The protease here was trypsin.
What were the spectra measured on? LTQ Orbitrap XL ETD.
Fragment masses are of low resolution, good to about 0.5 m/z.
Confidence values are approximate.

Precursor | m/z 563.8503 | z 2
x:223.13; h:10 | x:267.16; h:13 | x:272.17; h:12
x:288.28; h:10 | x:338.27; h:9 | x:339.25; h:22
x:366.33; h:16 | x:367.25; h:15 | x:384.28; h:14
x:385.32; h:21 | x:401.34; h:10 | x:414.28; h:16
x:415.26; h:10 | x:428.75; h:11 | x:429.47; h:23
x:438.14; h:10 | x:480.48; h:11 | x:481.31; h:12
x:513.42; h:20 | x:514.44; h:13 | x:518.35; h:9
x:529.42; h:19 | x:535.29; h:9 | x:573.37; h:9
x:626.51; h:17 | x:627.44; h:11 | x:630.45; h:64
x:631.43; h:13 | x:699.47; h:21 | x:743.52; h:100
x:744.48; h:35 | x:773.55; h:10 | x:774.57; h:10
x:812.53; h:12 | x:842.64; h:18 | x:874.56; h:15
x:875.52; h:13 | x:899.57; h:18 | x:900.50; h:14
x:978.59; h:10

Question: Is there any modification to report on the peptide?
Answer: No, nothing to report.

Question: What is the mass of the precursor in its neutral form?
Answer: The m/z less the proton mass (1.00728), all multiplied by 2, is 1125.686 Da.

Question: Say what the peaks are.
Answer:
288.28: y2
401.34: y3
529.42: y4
630.45: y5
743.52: y6
842.64: y7
899.57: y8
384.28: b4
267.16: b3-H2O
366.33: b4-H2O
631.43: y5 isotope
744.48: y6 isotope

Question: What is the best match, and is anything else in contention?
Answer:
- LNGVLTQLLR	fairly high, 90%
- LNGVLTQILR	very low, 10%